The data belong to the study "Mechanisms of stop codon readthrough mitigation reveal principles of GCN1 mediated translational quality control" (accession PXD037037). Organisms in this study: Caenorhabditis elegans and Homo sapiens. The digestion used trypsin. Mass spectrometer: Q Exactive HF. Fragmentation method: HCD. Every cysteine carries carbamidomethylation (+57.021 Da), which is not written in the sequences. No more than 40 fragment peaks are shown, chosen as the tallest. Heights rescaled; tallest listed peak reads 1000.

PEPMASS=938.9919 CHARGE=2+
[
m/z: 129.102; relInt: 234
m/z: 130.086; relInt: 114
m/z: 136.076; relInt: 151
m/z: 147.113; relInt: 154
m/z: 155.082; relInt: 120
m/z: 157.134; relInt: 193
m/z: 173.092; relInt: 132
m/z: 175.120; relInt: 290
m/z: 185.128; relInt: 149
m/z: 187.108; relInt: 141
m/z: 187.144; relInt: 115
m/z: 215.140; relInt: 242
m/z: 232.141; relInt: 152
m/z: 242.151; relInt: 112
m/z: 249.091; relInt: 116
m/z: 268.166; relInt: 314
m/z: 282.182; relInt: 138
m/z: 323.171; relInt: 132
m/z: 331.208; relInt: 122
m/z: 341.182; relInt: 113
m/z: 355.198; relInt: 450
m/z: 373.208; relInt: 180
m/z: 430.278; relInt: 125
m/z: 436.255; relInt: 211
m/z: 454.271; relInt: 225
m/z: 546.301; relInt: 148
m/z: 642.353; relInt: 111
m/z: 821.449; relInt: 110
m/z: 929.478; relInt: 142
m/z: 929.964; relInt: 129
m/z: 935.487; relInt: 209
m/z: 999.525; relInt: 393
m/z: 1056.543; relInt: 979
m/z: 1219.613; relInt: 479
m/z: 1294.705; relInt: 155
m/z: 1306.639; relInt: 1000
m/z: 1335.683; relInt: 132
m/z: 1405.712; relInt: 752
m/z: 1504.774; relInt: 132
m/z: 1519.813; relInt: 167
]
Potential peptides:
1) ATLSVVSYGPQEVSNGLR (prob. 0.99)
Modifications: none; Calculated mass: 1875.9690 Da; Mass error: +0.1 ppm; Share of listed intensity explained: 67%; Cleavages seen: 9 of 17; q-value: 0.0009; Protein's organism: Caenorhabditis elegans
Assigned peaks: imm. Y at 136.076 | b2-H2O at 155.082 | b2 at 173.092 | y1 at 175.120 | SV internal at 187.108 | TL-CO internal at 187.144 | TL internal at 215.140 | b3-H2O at 268.166 | b4-H2O at 355.198 | b4 at 373.208 | b5-H2O at 454.271 | y5 at 546.301 | b8 at 821.449 | y9 at 999.525 | y10 at 1056.543 | y11 at 1219.613 | y12 at 1306.639 | y13 at 1405.712 | y14 at 1504.774